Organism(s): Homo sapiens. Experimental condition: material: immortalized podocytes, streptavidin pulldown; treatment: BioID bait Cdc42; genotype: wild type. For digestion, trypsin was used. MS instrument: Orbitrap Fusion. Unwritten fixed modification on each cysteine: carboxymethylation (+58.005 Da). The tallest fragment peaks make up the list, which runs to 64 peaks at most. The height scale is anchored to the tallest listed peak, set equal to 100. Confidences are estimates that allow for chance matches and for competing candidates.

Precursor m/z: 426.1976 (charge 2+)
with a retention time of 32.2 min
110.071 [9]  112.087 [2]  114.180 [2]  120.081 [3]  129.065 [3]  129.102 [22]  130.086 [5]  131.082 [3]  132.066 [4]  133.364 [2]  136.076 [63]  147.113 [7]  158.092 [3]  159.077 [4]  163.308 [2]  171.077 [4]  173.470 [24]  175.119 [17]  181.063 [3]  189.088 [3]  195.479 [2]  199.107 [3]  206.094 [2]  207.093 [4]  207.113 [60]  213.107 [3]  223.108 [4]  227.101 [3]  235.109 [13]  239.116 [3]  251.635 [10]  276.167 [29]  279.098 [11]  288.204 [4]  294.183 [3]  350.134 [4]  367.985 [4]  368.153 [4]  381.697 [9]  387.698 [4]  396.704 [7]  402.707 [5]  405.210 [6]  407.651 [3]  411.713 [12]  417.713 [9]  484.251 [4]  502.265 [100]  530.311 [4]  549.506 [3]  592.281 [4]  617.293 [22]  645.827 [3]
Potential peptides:
  AYDPETR - 98%
Mods: none
Share of listed intensity explained: 64%
Bond coverage: 5 of 6
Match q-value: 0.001
Measured neutral mass: 850.381 Da
Interpreted peaks: imm R-NH3 (112.087), imm Y (136.076), y1-NH3 (158.092), y1 (175.119), internal PE-CO (199.107), a2 (207.113), internal PE (227.101), b2 (235.109), y4++ (251.635), y2 (276.167), internal YD (279.098), b3 (350.134), y3 (405.210), y4-H2O (484.251), y4 (502.265), y5 (617.293)